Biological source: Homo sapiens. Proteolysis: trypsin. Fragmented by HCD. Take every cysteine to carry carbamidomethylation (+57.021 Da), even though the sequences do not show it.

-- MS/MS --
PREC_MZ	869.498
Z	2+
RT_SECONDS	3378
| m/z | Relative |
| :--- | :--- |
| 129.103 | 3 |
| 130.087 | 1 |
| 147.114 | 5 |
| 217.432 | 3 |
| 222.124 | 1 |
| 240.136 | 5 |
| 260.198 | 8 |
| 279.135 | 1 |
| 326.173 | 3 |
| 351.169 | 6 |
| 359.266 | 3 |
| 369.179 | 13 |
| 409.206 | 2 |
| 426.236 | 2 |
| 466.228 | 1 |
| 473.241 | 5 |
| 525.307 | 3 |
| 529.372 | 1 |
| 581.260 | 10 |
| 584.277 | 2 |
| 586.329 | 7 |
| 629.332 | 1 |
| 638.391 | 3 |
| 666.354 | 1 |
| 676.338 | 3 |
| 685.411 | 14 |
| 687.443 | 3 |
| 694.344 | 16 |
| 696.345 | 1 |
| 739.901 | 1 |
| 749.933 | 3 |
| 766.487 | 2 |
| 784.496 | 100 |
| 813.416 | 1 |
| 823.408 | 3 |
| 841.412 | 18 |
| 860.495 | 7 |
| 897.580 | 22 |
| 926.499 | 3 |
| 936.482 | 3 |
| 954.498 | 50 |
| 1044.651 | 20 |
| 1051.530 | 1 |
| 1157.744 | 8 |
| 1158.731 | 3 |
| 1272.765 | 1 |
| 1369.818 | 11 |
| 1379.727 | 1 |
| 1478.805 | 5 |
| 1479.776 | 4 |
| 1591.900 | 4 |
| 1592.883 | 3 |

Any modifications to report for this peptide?
Yes, cyclisation to pyroglutamate on the N-terminus.

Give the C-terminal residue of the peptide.
Lysine, i.e. K.

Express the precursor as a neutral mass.
The m/z less the proton mass (1.00728), all multiplied by 2, is 1736.981 Da.

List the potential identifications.
[Gln->pyro-Glu]-QKEPDLFIPGTGLVLK
How sure: 0.99
Other candidates: nothing close

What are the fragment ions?
129.103 y1-H2O
130.087 y1-NH3
147.114 y1
222.124 b2-H2O
240.136 b2
260.198 y2
326.173 internal PDL
351.169 b3-H2O
359.266 y3
369.179 b3
426.236 internal PGTGL
466.228 b4
473.241 internal PDLF
525.307 internal PGTGLV
529.372 y5
581.260 b5
586.329 internal PDLFI
666.354 a6
676.338 b6-H2O
685.411 y13++
687.443 y7
694.344 b6
739.901 b14++
749.933 y14++
766.487 y8-H2O
784.496 y8
813.416 a7
823.408 b7-H2O
841.412 b7
860.495 prec-H2O++
897.580 y9
926.499 a8
936.482 b8-H2O
954.498 b8
1044.651 y10
1157.744 y11
1272.765 y12
1369.818 y13
1379.727 b13
1478.805 b14

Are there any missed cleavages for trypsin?
1, namely after K2.

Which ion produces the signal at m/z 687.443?
The annotation at m/z 687.443 is y7, which stands for the last 7 residues (GTGLVLK), charge 1+.